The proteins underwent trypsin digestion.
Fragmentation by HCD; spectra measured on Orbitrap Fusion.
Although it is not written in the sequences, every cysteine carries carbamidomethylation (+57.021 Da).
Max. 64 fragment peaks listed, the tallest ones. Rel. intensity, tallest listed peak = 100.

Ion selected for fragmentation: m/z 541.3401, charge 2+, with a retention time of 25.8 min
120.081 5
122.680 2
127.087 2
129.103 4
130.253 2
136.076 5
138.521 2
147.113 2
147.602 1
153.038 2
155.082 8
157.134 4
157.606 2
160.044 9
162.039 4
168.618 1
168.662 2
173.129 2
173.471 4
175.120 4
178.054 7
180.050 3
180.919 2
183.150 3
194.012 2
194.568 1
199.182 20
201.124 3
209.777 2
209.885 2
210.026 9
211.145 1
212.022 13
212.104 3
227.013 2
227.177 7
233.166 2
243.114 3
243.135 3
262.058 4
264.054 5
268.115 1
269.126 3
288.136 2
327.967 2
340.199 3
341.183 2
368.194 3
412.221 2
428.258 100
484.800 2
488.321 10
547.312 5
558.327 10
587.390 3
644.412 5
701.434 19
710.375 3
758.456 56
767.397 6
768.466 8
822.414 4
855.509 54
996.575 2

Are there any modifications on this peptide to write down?
None to report.

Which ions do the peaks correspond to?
{"int(PG-CO)": 127.087, "int(PG)": 155.082, "int(SL-CO)": 173.129, "y1": 175.120, "int(LP-CO)": 183.150, "a2": 199.182, "int(SL)": 201.124, "int(LP)": 211.145, "int(PGG)": 212.104, "b2": 227.177, "int(PGGG)": 269.126, "int(PGGGV)": 368.194, "y9^2": 428.258, "y10^2": 484.800, "y4": 488.321, "y5": 587.390, "y6": 644.412, "y7": 701.434, "y8": 758.456, "y9": 855.509}

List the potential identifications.
ILPGGGVSLLR, near certain

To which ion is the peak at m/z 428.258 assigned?
m/z 428.258 is y9^2: the last 9 residues (PGGGVSLLR), charge 2+.

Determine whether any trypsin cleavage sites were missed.
None present.